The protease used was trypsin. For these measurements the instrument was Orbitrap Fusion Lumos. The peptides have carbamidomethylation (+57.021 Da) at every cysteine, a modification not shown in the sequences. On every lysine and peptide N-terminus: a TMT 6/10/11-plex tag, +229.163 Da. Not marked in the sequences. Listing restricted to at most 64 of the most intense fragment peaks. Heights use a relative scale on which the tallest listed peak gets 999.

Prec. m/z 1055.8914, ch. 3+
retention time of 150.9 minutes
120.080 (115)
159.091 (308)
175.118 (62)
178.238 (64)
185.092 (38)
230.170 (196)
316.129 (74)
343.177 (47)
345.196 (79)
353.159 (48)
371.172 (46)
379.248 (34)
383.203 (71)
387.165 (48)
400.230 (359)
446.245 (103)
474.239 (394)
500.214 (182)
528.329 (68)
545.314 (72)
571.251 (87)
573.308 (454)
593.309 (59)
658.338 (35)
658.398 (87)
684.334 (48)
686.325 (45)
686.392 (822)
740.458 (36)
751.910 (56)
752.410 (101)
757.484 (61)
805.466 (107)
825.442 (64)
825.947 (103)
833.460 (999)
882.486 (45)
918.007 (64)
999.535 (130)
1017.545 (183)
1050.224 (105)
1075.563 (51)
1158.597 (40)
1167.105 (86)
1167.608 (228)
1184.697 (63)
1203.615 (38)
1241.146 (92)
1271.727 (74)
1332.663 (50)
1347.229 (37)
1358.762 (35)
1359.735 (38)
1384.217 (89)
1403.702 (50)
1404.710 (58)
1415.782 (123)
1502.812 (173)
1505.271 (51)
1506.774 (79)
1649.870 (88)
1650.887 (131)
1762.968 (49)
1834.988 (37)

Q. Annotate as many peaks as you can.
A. y1 at 175.12; y4 at 400.23; y5 at 757.48; y5^2 at 379.25; y8^2 at 528.33; y9 at 1184.70; y10 at 1271.73; y11 at 1358.76; y12 at 1415.78; y13 at 1502.81; y13^2 at 751.91; y14 at 1649.87; y14^2 at 825.44; y15 at 1762.97; y20^2 at 1167.11; b1 at 345.20; b2 at 474.24; b3 at 573.31; b4 at 686.39; b5 at 833.46; b7 at 1017.55; b8 at 1203.62; b9 at 1332.66; b10 at 1403.70; y4-17 at 383.20; y5-17 at 740.46; y20-17^2 at 1158.60; b7-18 at 999.54; a2 at 446.25; a3 at 545.31; a4 at 658.40; a5 at 805.47; precursor-17^3 at 1050.22; int(PS) at 185.09; int(WE) at 316.13; int(PSW-18) at 353.16; int(PSW) at 371.17; int(WEA) at 387.17; int(PSWE) at 500.21; int(PSWEA) at 571.25; int(PSWEAL) at 684.33; imm F at 120.08; imm W at 159.09; intact tag at 230.17; y13^2+i at 752.41; y14^2+i at 825.95; y20^2+i at 1167.61; b10+i at 1404.71; y14+i at 1650.89

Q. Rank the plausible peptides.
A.
1. DEVLFPSWEALFSGSSEGQLKPGAR: almost certain

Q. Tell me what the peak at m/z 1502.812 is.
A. The ion at m/z 1502.812 is y13, corresponding to the last 13 residues (SGSSEGQLKPGAR), charge 1+.

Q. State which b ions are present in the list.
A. b1, b2, b3, b4, b5, b7, b8, b9 and b10.

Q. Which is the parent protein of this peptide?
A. Thrombospondin-like N-terminal domain-containing protein (COL18A1, A0ABI7ZPG2), residues 1383 to 1407.

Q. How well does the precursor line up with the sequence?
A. Calculation gives m/z 1055.8922, hence an error of -0.8 ppm.